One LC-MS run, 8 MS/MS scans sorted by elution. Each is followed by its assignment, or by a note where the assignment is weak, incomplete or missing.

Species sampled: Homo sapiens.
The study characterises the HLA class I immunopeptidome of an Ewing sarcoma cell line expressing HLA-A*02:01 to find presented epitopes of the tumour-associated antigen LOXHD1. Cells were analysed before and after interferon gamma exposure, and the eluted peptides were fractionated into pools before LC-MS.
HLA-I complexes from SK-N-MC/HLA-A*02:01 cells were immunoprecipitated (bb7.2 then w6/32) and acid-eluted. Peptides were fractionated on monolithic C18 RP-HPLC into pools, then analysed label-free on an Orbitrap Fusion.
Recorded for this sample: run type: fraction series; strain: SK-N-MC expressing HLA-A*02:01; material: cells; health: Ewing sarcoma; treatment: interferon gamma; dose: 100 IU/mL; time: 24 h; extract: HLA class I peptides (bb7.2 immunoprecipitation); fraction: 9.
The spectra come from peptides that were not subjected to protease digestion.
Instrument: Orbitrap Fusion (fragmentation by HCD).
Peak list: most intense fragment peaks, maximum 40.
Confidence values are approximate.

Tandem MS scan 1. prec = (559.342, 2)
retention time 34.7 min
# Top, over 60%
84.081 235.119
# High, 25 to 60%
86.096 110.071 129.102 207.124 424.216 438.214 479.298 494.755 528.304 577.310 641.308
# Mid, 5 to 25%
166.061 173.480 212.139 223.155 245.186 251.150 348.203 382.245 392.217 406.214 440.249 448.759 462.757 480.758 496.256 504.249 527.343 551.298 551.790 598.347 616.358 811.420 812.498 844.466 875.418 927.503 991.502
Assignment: KLM[Oxidation]DKVVRL (prob. 0.60) / something unlisted (prob. 0.40)
Assigned peaks: 84.081 = imm. K-NH3, 86.096 = imm. L/I, 440.249 = b4-CH4SO, 504.249 = b4, 527.343 = precursor-CH4SO(2+), 812.498 = y7-CH4SO
Probable co-eluting peptide: KM[Oxidation]LDHPHII (2+), giving 245.186 = y2, 382.245 = y3, 479.298 = y4, 616.358 = y5, 641.308 = b5, 844.466 = y7, 875.418 = b7, 991.502 = y8

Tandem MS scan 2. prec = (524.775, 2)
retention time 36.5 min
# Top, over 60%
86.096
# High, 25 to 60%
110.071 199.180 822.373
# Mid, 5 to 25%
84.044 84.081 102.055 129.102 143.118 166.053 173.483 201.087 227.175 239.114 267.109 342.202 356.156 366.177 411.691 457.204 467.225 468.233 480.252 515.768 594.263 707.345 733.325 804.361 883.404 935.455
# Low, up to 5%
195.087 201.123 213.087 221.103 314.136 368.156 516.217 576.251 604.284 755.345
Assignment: LLDIHTHEA (prob. 0.99)
Modifications: none
Chemical formula: C46H73N13O15
Protein match: Integrator complex subunit 8 (INTS8, Q75QN2)
Assigned peaks: 84.044 = imm. E-H2O, 86.096 = imm. L/I, 102.055 = imm. E, 110.071 = imm. H, 199.180 = a2, 201.087 = y2-H2O, 221.103 = internal HT-H2O, 227.175 = b2, 239.114 = internal HT, 267.109 = internal HE, 342.202 = b3, 356.156 = y3, 366.177 = internal DIH, 368.156 = internal THE, 411.691 = y7(2+), 457.204 = y4, 467.225 = internal DIHT, 468.233 = y8(2+), 480.252 = b8(2+), 515.768 = precursor-H2O(2+), 576.251 = y5-H2O, 594.263 = y5, 707.345 = y6, 804.361 = y7-H2O, 822.373 = y7, 935.455 = y8

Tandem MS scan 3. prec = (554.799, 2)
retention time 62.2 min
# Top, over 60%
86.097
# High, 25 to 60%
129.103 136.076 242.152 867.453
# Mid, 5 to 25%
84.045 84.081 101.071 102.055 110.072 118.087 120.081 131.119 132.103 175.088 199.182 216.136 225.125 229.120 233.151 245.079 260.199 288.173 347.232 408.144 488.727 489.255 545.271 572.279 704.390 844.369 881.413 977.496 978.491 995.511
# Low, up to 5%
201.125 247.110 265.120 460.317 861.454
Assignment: IQYEDISKL (prob. 0.99)
Modifications: none
Chemical formula: C50H81N11O17
Protein match: DNA/RNA-binding protein KIN17 (KIN, O60870)
Assigned peaks: 84.045 = imm. E-H2O, 84.081 = imm. K-NH3, 86.097 = imm. L/I, 101.071 = imm. Q, 102.055 = imm. E, 132.103 = y1, 136.076 = imm. Y, 201.125 = internal IS, 216.136 = internal SK, 225.125 = b2-NH3, 229.120 = internal DI, 242.152 = b2, 245.079 = internal ED, 260.199 = y2, 288.173 = y5(2+), 347.232 = y3, 408.144 = internal YED, 460.317 = y4, 489.255 = b8(2+), 704.390 = y6, 867.453 = y7, 977.496 = b8, 978.491 = y8-NH3, 995.511 = y8

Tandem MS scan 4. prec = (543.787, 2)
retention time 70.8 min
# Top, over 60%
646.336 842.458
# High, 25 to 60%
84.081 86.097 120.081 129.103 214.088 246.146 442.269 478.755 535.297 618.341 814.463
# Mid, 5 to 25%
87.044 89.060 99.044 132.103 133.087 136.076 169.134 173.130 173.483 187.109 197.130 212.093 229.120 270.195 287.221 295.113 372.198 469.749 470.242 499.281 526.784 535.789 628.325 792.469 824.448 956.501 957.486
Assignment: FM[Oxidation]FSGLKQI (prob. 0.40) / SLGIAGPETEL (prob. 0.05) / something unlisted (prob. 0.55)
The evidence is split between these peptides.
Assigned peaks under the best match: 84.081 = imm. K-NH3, 86.097 = imm. L/I, 120.081 = imm. F, 132.103 = y1, 295.113 = b2, 792.469 = y7

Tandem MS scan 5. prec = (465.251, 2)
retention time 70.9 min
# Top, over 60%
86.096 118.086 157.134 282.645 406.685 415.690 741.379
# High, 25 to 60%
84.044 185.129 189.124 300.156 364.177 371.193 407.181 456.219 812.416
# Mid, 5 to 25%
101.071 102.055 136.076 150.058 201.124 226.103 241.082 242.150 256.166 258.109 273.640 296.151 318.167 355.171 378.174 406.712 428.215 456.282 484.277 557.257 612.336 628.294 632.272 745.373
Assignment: ALADLQEAV (prob. 0.99)
Modifications: none
Chemical formula: C40H68N10O15
Protein match: Protein TANC1 (TANC1, Q9C0D5)
Assigned peaks: 84.044 = imm. E-H2O, 86.096 = imm. L/I, 101.071 = imm. Q, 102.055 = imm. E, 118.086 = y1, 157.134 = a2, 185.129 = b2, 189.124 = y2, 242.150 = internal LQ, 256.166 = b3, 258.109 = internal QE, 300.156 = y3-H2O, 318.167 = y3, 371.193 = b4, 428.215 = y4-H2O, 456.282 = a5, 484.277 = b5, 612.336 = b6, 741.379 = b7, 745.373 = y7, 812.416 = b8

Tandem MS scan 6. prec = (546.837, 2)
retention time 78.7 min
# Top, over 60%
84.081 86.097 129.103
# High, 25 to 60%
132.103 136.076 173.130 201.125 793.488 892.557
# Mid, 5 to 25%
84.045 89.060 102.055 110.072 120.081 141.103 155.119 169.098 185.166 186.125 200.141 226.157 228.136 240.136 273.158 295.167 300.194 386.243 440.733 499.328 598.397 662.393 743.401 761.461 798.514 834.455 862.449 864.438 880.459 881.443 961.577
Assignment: SLVSGKILYI (prob. 0.90)
Modifications: none
Chemical formula: C52H89N11O14
Protein match: Period circadian protein homolog 2 (PER2, O15055)
Assigned peaks: 84.081 = imm. K-NH3, 86.097 = imm. L/I, 132.103 = y1, 136.076 = imm. Y, 173.130 = a2, 186.125 = internal GK, 201.125 = b2, 273.158 = internal SGK, 295.167 = y2, 300.194 = b3, 386.243 = internal SGKI, 793.488 = y7, 798.514 = b8, 892.557 = y8, 961.577 = b9

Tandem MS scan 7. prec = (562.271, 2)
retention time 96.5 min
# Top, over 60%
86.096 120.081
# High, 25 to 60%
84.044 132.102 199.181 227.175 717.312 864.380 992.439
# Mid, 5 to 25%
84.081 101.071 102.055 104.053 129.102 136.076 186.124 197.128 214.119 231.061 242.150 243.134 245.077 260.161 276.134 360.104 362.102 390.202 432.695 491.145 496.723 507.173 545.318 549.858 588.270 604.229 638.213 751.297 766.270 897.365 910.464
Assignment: IIMDDEFQL (prob. 0.99)
Modifications: none
Chemical formula: C50H78N10O17S
Protein match: ADP-ribosylation factor-like protein 2-binding protein (ARL2BP, Q9Y2Y0)
Assigned peaks: 84.044 = imm. E-H2O, 86.096 = imm. L/I, 101.071 = imm. Q, 102.055 = imm. E, 104.053 = imm. M, 120.081 = imm. F, 132.102 = y1, 199.181 = a2, 227.175 = b2, 231.061 = internal DD, 242.150 = y2-H2O, 243.134 = y2-NH3, 245.077 = internal DE, 260.161 = y2, 276.134 = internal FQ, 360.104 = internal DDE, 362.102 = internal MDD, 390.202 = y3-NH3, 491.145 = internal MDDE, 507.173 = internal DDEF, 588.270 = b5, 717.312 = b6, 864.380 = b7, 897.365 = y7, 992.439 = b8

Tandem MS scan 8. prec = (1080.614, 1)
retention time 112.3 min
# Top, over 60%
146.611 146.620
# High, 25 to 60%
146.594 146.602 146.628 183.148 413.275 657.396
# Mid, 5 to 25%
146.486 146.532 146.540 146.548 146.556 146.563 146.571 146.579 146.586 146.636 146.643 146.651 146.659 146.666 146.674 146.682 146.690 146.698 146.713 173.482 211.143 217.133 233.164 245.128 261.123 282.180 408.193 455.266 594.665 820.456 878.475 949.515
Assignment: FLYPFPLAL (prob. 0.98)
Modifications: none
Chemical formula: C58H81N9O11
Protein match: Transmembrane protein 41B (TMEM41B, Q5BJD5)
Assigned peaks: 233.164 = a2, 413.275 = y4, 657.396 = y6, 820.456 = y7, 878.475 = b7, 949.515 = b8